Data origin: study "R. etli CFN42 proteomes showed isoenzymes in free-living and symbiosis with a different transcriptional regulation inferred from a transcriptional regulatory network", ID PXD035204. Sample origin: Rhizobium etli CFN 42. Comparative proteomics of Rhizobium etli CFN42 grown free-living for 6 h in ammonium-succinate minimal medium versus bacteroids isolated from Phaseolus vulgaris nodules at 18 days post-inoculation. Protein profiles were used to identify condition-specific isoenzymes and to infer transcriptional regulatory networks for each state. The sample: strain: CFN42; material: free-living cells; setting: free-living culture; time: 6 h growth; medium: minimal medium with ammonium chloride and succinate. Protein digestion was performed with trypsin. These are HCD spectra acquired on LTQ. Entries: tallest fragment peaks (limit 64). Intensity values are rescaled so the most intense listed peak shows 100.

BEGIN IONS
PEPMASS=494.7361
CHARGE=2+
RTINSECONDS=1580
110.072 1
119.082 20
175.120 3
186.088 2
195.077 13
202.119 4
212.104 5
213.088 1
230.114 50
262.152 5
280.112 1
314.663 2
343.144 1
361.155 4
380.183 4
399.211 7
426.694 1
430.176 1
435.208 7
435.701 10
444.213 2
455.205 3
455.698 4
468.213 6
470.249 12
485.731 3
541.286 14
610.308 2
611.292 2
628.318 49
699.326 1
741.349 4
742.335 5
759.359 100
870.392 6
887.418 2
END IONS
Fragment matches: {"175.120": "y1 +R", "262.152": "y2 +S", "399.211": "y3 +H", "470.249": "y4 +A", "541.286": "y5 +A", "628.318": "y6 +S", "314.663": "y6++", "759.359": "y7 +M", "380.183": "y7++", "887.418": "y8 +Q", "444.213": "y8++", "230.114": "b2 +TQ", "361.155": "b3 +M", "610.308": "y6-H2O", "611.292": "y6-NH3", "741.349": "y7-H2O", "742.335": "y7-NH3", "870.392": "y8-NH3", "435.208": "y8-H2O++", "435.701": "y8-NH3++", "212.104": "b2-H2O", "213.088": "b2-NH3", "343.144": "b3-H2O", "430.176": "b4-H2O", "202.119": "a2", "485.731": "precursor-H2O++", "110.072": "immonium H"}
Candidate sequences:
- TQMSAAHSR	confident, 99%
PTMs: none
Molecular formula: C38H65N15O14S
Calculated mass: 987.4556 Da
Protein match: 2-amino-3-ketobutyrate coenzyme A ligase (kbl, Q2K617)
Position in protein: 367-375
Precursor neutral mass: 987.458 Da
Order taken from the database: none